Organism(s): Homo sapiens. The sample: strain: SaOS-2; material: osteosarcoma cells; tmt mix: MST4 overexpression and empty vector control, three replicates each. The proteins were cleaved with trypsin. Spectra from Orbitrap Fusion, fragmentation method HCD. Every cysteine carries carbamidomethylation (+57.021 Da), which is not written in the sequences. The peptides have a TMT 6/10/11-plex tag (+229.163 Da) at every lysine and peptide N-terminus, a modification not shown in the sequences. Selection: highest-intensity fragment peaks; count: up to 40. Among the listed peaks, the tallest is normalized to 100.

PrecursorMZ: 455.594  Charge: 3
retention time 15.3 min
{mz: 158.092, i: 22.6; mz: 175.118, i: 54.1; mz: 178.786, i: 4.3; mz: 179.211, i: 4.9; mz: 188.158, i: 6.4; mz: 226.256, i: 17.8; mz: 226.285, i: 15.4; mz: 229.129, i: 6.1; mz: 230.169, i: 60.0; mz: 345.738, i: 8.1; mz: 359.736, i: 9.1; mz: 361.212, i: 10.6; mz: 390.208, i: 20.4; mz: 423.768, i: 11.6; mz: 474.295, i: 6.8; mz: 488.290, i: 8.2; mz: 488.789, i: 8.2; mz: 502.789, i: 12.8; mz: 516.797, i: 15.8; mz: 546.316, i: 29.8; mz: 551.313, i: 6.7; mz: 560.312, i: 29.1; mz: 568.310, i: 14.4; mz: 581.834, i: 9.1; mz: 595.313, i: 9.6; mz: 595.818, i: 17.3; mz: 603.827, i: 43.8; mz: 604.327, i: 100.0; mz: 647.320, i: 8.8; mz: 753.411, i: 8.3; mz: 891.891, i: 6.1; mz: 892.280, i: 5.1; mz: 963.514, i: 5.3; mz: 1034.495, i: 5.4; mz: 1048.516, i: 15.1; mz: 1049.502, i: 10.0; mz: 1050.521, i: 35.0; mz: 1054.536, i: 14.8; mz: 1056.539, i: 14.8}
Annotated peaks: 175.118: y1 | 390.208: y4 | 647.320: y6 | 502.789: y7++ | 361.212: b1 | 359.736: b2++ | 423.768: b3++ | 488.290: b4++ | 516.797: b5++ | 560.312: b6++ | 158.092: y1-NH3 | 229.129: y2-NH3 | 551.313: b6-H2O++ | 230.169: intact tag | 488.789: b4++ isotope
Best hit: MKQEGSAR
Confidence: 99%
PTMs: only the fixed ones | Bonds covered: 7 of 7 | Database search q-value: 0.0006 | Residues the ladder does not order: none